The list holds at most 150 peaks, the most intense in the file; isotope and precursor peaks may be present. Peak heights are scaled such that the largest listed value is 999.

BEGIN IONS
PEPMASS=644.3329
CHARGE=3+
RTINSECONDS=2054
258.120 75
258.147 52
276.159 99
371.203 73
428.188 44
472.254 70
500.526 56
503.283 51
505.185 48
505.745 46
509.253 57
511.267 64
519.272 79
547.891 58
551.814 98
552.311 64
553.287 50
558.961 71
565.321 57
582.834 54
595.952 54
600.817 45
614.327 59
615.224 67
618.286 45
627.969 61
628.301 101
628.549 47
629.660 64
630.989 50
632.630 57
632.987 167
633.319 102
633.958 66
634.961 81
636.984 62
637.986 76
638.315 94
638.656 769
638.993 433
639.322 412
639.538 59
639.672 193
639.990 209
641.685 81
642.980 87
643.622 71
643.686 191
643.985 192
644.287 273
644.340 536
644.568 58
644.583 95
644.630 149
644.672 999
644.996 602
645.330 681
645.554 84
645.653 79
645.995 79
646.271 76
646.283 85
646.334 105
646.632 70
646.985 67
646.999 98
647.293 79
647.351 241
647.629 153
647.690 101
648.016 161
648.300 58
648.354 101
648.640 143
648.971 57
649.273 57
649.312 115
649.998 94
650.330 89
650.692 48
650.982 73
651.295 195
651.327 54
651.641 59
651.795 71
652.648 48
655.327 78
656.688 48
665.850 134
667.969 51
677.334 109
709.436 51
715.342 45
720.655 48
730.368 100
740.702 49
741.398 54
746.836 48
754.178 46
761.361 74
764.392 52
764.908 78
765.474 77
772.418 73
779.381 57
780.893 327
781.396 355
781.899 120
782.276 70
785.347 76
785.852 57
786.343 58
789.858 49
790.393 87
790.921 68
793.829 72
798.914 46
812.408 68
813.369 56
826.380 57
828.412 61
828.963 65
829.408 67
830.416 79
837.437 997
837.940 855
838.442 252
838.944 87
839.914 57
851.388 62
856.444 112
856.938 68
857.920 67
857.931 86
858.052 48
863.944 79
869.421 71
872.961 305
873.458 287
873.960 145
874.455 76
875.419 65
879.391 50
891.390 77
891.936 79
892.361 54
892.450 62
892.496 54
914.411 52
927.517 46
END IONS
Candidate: WALTENNPIIKPYDEK (99%)
Mods: none
Chemical formula: C89H135N21O27
Calculated mass: 1929.9836 Da
Mass error: -3.5 ppm
Explained intensity: 36%
Backbone bonds with an ion: 11 of 15
Precursor neutral mass: 1929.977 Da
Order taken from the database: P12-D14, E15-K16
Fragment assignments:
mz,ion
276.159,y_2 +EK
651.295,y_5 +PYD
779.381,y_6 +K
503.283,y_8++ +II
551.814,y_9++ +P
665.850,y_11++ +NN
730.368,y_12++ +E
780.893,y_13++ +T
837.437,y_14++ +L
872.961,y_15++ +A
258.120,b_2 +WA
371.203,b_3 +L
472.254,b_4 +T
715.342,b_6 +EN
828.412,b_14++
258.147,y_2-H2O
863.944,y_15-H2O++
638.656,precursor-NH3+++
552.311,y_9++ 13C
638.993,precursor-NH3+++ 13C
639.322,precursor-NH3+++ 13C2
781.396,y_13++ 13C
781.899,y_13++ 13C2
837.940,y_14++ 13C
838.442,y_14++ 13C2
838.944,y_14++ 13C3
873.458,y_15++ 13C
873.960,y_15++ 13C2
874.455,y_15++ 13C3

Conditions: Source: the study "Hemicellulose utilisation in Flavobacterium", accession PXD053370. Taxon: Flavobacterium sp. F52. The sample: strain: DSM2064 (UW101); material: whole cells; medium: minimal A medium with xyloglucan. Digestion enzyme: trypsin. The experiment used Orbitrap Fusion as its mass spectrometer.